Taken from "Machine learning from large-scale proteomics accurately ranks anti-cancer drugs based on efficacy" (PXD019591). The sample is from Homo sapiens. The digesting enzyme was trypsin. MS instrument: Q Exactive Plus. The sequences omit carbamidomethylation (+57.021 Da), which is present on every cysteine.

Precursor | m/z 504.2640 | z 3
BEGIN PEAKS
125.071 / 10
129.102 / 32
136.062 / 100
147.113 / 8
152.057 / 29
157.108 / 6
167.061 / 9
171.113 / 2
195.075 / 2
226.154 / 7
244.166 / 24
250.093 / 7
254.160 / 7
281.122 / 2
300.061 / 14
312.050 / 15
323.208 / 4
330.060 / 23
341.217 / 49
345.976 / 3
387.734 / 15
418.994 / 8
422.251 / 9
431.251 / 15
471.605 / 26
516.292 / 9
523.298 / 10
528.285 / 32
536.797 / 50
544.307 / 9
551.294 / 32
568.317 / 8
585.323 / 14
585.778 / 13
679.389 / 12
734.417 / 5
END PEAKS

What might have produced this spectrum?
{"RPPAEKLS[Phospho]PNPPK": 0.99}

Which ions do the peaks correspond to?
* 536.797 = b10-98^2+
* 341.217 = y3
* 129.102 = y1-18
* 551.294 = b5
* 471.605 = precursor-98^3+
* 244.166 = y2
* 431.251 = b8-98^2+
* 387.734 = b7-18^2+
* 585.323 = b11-98^2+
* 679.389 = b6
* 523.298 = a5
* 422.251 = b4
* 147.113 = y1
* 254.160 = b2
* 226.154 = y2-18
* 734.417 = y7-98
* 323.208 = y3-18
* 171.113 = y3^2+

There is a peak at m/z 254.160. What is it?
m/z 254.160: b2, the first 2 residues (RP), charge 1+.